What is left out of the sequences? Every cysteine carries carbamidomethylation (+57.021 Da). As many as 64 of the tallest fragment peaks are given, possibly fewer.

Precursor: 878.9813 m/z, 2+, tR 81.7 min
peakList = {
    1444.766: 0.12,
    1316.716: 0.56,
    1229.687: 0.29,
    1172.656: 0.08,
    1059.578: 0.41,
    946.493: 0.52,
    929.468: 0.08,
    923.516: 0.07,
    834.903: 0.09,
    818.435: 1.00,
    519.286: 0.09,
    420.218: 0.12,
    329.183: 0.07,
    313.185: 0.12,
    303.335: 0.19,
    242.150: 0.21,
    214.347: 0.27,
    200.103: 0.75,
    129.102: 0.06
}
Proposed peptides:
#1 AQLQSGLIQPTTVTSGR | almost certain
Monoisotopic mass: 1755.9479 Da
Matched intensity: 87%
Bonds covered: 10 of 16
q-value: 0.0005
Neutral mass: 1755.948 Da
Order not fixed by the main ion series: A1-Q2, P10-T12, T14-R17
Fragment matches: b2 at 200.103; int QL at 242.150; b3 at 313.185; int LQS at 329.183; y4 at 420.218; y5 at 519.286; y8 at 818.435; y9-NH3 at 929.468; y9 at 946.493; y10 at 1059.578; y11 at 1172.656; y12 at 1229.687; y13 at 1316.716; y14 at 1444.766

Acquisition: This one is from Stylophora pistillata. Recorded for this sample: material: skeleton (cleaned skeletal powder); treatment: BS3 cross-linking; extract: EDTA-soluble skeletal organic matrix. Digest: trypsin. The instrument was Q Exactive HF.